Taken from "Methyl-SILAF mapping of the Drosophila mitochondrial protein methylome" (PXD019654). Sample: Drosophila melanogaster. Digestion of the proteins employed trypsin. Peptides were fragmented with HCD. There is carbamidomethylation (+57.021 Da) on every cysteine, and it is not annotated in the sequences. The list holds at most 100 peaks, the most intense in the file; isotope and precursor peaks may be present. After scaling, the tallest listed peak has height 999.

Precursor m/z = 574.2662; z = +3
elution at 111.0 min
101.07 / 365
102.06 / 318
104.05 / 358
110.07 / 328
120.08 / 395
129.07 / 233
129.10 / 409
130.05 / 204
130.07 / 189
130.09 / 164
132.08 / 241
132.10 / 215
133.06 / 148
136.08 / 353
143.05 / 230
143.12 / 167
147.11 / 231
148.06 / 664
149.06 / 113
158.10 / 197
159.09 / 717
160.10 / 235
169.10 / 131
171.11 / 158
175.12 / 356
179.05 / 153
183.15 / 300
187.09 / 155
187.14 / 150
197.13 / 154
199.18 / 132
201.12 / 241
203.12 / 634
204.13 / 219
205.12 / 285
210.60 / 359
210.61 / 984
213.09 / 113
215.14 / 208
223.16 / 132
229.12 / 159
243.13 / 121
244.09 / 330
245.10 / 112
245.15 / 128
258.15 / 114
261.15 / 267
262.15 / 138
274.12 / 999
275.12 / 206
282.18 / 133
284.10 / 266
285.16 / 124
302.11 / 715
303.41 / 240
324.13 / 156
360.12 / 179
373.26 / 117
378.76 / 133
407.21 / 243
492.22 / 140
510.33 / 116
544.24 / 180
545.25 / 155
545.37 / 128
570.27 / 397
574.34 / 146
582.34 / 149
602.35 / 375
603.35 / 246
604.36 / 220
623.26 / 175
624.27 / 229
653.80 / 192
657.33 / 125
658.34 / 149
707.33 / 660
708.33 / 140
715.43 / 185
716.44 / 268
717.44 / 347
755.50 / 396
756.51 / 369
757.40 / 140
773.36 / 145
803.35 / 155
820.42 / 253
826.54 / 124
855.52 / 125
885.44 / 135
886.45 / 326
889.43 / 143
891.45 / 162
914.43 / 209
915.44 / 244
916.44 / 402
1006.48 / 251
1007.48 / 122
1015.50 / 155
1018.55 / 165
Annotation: 175.12 y1+, 407.21 y3+, 570.27 y4+, 707.33 y5+, 820.42 y6+, 891.45 y7+, 1006.48 y8+, 653.80 y11++, 302.11 b2+, 284.10 b2-H2O+, 274.12 a2+, 101.07 Q immonium, 104.05 M immonium, 110.07 H immonium, 136.08 Y immonium, 159.09 W immonium, 275.12 a2+ isotope, 708.33 y5+ isotope, 1007.48 y8+ isotope
Proposed sequence: DWLGDQDAIHYMTR
Estimated confidence: firm, 99%
Close rivals: none
Modifications: none
Elemental formula: C75H109N21O24S
Monoisotopic mass: 1719.7675 Da
Mass error: +5.4 ppm
Matched intensity: 28%
Protein match: Succinate dehydrogenase [ubiquinone] flavoprotein subunit, mitochondrial (SdhA, Q94523)
Location: 128-141
Termini: one end was not made by the enzyme